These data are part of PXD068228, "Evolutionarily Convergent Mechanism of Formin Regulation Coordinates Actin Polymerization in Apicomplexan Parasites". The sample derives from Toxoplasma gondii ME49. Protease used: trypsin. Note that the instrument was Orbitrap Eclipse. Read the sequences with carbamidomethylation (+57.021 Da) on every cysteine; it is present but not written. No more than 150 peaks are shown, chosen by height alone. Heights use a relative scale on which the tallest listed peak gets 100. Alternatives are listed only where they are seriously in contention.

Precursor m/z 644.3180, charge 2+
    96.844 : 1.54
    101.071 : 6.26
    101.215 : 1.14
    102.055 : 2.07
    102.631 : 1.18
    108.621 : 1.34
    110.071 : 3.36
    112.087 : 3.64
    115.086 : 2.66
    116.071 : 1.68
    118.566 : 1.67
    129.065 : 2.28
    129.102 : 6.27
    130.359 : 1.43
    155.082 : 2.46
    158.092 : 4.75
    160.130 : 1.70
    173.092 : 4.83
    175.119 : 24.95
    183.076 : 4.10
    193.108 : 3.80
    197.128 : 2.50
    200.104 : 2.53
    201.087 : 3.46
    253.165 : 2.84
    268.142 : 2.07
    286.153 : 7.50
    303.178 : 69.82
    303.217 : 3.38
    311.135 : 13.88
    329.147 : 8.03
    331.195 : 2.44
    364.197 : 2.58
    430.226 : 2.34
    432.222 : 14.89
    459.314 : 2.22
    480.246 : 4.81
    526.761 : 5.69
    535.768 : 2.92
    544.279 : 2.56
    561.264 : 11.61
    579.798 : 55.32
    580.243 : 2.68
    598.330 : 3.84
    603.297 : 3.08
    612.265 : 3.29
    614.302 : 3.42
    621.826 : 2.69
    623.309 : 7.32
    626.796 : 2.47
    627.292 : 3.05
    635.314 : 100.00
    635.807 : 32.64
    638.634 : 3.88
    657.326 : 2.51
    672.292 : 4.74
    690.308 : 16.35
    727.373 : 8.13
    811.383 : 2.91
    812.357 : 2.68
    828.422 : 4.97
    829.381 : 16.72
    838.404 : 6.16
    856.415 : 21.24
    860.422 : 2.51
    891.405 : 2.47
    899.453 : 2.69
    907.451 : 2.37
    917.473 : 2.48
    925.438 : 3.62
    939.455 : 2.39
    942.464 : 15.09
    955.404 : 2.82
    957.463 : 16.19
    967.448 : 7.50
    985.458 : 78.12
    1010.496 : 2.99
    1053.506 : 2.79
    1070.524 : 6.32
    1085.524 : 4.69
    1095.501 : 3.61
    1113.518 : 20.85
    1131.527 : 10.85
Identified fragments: immonium Q = 101.071; a1 = 102.055; immonium R-NH3 = 112.087; y1-NH3 = 158.092; a2 = 173.092; y1 = 175.119; b2-H2O = 183.076; internal-AQ = 200.104; b2 = 201.087; y2-NH3 = 286.153; y2 = 303.178; b3-H2O = 311.135; b3 = 329.147; y3 = 432.222; y7++ = 480.246; y8-NH3++ = 535.768; y8++ = 544.279; y4 = 561.264; y9++ = 579.798; b5 = 598.330; prec-H2O++ = 635.314; prec-NH3++ = 635.807; y5-H2O = 672.292; y5 = 690.308; b6 = 727.373; a7 = 828.422; y6-NH3 = 829.381; b7-H2O = 838.404; b7 = 856.415; y7-NH3 = 942.464; a8 = 957.463; b8-H2O = 967.448; b8 = 985.458; y8-NH3 = 1070.524; a9 = 1085.524; b9-H2O = 1095.501; b9 = 1113.518
Best match: EAQLREEEQR, 99%
PTMs: none | Explained intensity: 82% | Bonds covered: 8 of 9 | Source protein: Cleft lip and palate transmembrane protein 1 (Clptm1) protein (TGME49_299110, A0A125YNT7) | Protein positions: 101-110 | Species: Toxoplasma gondii | Residues whose order the peaks leave open: L4-R5